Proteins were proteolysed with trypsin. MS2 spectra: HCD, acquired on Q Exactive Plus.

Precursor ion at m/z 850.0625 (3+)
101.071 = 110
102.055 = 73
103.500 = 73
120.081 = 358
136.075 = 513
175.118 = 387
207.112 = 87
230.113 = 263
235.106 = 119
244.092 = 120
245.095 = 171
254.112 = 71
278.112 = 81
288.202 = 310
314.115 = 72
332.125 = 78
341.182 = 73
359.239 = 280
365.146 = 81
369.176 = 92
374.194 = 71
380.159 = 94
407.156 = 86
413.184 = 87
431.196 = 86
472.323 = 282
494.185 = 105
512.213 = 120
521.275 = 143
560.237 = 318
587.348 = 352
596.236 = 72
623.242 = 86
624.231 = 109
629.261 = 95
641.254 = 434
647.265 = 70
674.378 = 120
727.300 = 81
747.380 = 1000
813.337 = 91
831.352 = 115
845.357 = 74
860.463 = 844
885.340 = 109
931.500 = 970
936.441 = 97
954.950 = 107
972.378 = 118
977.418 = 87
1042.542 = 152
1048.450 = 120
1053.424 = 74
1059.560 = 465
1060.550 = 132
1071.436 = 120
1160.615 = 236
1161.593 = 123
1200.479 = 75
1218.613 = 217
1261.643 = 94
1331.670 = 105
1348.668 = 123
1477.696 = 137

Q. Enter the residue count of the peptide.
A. 22 amino acid residues.

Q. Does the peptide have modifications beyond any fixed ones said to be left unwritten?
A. Yes, it carries oxidation on M7 and carbamidomethylation on C17.

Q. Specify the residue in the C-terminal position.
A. Arginine, R.

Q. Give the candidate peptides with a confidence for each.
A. FSYNEPM[+15.9949]SVESTTQALC[+57.0215]DLALR
Reliability: high

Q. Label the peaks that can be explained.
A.
ion	m/z
imm. Q	101.071
imm. E	102.055
imm. F	120.081
imm. Y	136.075
y1+	175.118
a2+	207.112
internal TQ	230.113
b2+	235.106
internal NE	244.092
internal PM[+15.9949]	245.095
internal YN	278.112
y2+	288.202
internal PM[+15.9949]S-H2O	314.115
internal PM[+15.9949]S	332.125
y3+	359.239
internal SYN	365.146
y6++	374.194
b3-H2O+	380.159
internal YNE	407.156
internal PM[+15.9949]SV	431.196
y4+	472.323
internal SYNE	494.185
b4+	512.213
y9-H2O++	521.275
internal PM[+15.9949]SVE	560.237
y5+	587.348
b5-H2O+	623.242
b5-NH3+	624.231
b5+	641.254
internal PM[+15.9949]SVES	647.265
y6+	747.380
y7+	860.463
b7+	885.340
y8+	931.500
b8+	972.378
y9-NH3+	1042.542
b9-H2O+	1053.424
y9+	1059.560
b9+	1071.436
y10+	1160.615
b10+	1200.479
y11+	1261.643
y12-NH3+	1331.670

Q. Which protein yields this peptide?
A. Proteasome subunit alpha type (AXG93_473s1150, A0A176W2E7), residues 101 to 122 (shared; other genes: 1).

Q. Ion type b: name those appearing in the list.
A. b2, b4, b5, b7, b8, b9 and b10.

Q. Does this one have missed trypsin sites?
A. Missed sites: 0.

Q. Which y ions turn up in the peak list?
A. y1, y2, y3, y4, y5, y6, y7, y8, y9, y10 and y11.